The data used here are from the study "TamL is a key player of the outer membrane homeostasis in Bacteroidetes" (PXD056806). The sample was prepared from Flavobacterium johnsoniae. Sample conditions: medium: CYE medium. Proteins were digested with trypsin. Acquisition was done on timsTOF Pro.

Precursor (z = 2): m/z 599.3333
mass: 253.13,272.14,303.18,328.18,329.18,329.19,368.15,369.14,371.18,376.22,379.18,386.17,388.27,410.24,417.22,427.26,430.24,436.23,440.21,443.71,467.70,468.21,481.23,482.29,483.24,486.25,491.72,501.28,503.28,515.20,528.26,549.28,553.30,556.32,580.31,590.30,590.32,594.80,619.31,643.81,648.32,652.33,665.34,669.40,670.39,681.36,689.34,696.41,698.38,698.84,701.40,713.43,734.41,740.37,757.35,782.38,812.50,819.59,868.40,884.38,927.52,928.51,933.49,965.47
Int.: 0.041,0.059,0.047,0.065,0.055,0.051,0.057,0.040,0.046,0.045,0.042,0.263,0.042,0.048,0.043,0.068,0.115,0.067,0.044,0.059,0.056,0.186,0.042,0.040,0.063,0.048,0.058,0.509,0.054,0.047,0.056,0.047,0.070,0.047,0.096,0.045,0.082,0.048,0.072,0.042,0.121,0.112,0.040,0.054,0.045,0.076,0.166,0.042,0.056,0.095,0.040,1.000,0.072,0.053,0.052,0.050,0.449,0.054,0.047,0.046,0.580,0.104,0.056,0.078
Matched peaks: y3 329.19, y4 430.24, y5 501.28, y7 713.43, y8 812.50, y9 927.52, b4 386.17, y7-NH3 696.41, b3-H2O 253.13, b4-H2O 368.15, b4-NH3 369.14, b5-NH3 468.21, b6-H2O 580.31, parent-H2O(2+) 590.32
Putative peptide: NGVDVLVATPGR 0.99
Modified residues: none
Elemental formula: C51H88N16O17
Intensity explained: 54%
Backbone bonds with an ion: 6 of 11
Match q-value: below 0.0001
Neutral mass: 1196.652 Da
Order not shown by the fragments: N1-V3, L6-V7, P10-R12